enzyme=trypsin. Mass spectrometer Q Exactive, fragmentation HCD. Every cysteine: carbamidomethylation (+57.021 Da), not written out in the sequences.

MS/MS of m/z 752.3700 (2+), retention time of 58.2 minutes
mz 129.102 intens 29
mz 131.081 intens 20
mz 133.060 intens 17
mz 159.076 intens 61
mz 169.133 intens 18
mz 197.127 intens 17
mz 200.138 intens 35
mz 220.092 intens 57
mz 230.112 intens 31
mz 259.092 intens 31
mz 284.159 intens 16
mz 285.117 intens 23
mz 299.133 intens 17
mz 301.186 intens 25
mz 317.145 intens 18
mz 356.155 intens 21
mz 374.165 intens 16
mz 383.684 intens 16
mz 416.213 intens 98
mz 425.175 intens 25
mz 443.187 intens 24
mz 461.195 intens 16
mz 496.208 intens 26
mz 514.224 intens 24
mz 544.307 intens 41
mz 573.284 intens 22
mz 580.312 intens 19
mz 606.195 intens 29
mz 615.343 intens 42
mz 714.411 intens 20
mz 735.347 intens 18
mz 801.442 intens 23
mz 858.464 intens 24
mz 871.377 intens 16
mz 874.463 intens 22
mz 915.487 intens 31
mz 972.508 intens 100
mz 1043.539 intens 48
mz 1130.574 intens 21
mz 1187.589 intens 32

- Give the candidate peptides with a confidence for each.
  SAASGSAGGGSVAKPVSN
Chance of being right: 99%

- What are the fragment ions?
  [(972.508, "y11"), (416.213, "y4"), (159.076, "b2"), (220.092, "y2"), (1043.539, "y12"), (615.343, "y6"), (544.307, "y5"), (200.138, "int(AK)"), (1187.589, "y14"), (230.112, "b3"), (915.487, "y10"), (443.187, "b6-H2O"), (514.224, "b7-H2O"), (858.464, "y9"), (801.442, "y8"), (356.155, "b5-H2O"), (1130.574, "y13"), (131.081, "a2"), (714.411, "y7"), (317.145, "b4"), (169.133, "int(PV-CO)"), (197.127, "int(PV)"), (133.060, "y1"), (299.133, "b4-H2O"), (284.159, "int(PVS)"), (461.195, "b6"), (374.165, "b5")]

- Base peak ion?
  Ion y11 is the peak at m/z 972.508: the last 11 residues (GGGSVAKPVSN), charge 1+.

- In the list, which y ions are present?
  y1, y2, y4, y5, y6, y7, y8, y9, y10, y11, y12, y13 and y14.

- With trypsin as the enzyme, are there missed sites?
  Missed sites: 0.

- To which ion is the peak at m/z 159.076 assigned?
  Assignment for m/z 159.076: b2, i.e. the first 2 residues (SA), charge 1+.